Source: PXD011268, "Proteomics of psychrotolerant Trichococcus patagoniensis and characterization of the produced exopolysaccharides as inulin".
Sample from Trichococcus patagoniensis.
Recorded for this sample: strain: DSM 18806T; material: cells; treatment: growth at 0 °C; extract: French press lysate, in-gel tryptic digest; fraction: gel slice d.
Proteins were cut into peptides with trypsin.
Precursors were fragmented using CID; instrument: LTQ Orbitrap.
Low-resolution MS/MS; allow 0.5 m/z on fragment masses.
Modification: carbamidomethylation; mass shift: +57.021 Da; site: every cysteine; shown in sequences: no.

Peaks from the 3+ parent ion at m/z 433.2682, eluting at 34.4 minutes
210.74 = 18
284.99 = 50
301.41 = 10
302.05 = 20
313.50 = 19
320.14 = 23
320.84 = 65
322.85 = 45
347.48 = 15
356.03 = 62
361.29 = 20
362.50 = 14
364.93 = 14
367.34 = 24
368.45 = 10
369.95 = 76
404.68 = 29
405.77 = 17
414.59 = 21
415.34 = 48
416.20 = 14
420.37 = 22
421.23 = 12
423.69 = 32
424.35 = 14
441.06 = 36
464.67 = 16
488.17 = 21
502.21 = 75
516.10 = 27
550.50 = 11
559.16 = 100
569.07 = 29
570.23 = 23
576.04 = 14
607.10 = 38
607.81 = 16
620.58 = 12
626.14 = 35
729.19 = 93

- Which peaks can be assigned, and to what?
  284.99 = b5^2+; 313.50 = b6^2+; 364.93 = y7^2+; 369.95 = b3 or b7^2+; 441.06 = b4; 464.67 = y9^2+; 488.17 = y4; 559.16 = y5; 569.07 = b5; 576.04 = b11^2+ or y11-H2O^2+; 626.14 = b6; 729.19 = y7

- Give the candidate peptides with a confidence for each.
  KQIAQGLADLIK
Certainty: very strong
Close rivals: nothing close

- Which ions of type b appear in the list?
  b4, b5 and b6.

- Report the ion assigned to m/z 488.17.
  Peak m/z 488.17 -> y4: the last 4 residues (DLIK), charge 1+.